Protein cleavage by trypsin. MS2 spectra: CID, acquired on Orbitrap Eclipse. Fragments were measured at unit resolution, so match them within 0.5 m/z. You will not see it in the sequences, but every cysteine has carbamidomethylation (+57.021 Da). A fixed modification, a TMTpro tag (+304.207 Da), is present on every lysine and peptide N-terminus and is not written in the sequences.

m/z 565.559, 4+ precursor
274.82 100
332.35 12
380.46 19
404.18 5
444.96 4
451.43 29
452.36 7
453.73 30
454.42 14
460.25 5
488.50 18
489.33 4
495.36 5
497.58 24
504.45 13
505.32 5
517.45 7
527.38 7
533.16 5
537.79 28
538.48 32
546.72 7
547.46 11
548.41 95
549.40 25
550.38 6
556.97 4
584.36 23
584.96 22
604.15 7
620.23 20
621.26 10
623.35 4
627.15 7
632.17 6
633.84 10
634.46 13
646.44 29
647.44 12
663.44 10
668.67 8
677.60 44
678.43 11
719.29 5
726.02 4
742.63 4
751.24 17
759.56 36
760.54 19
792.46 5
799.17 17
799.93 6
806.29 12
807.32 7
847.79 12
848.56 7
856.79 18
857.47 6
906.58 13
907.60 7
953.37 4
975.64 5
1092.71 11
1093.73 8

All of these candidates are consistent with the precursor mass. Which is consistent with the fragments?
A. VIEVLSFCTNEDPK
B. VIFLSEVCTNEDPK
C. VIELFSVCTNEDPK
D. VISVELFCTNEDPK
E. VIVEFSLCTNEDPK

Option: C; peptide: VIELFSVCTNEDPK. b and y ion matches: 15 for A, 14 for B, 19 for C, 14 for D and 13 for E.

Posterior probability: 99%
Peaks accounted for:
mz,ion
274.82,y(2)++
548.41,y(2)
677.60,b(9)++ or y(9)++
759.56,b(4)
451.43,y(1)
646.44,b(3)
549.40,y(2) M+1
584.36,y(7)++
760.54,b(4) M+1
380.46,b(4)++
856.79,b(12)++
751.24,y(10)++
799.17,b(11)++
504.45,y(6)++
906.58,b(5) or y(5)
332.35,y(3)++
647.44,b(3) M+1
1092.71,b(7)
663.44,y(3)
633.84,y(8)++
1093.73,b(7) M+1
517.45,b(2)
452.36,y(1) M+1
404.18,b(1)
792.46,y(4)
975.64,b(6)-H2O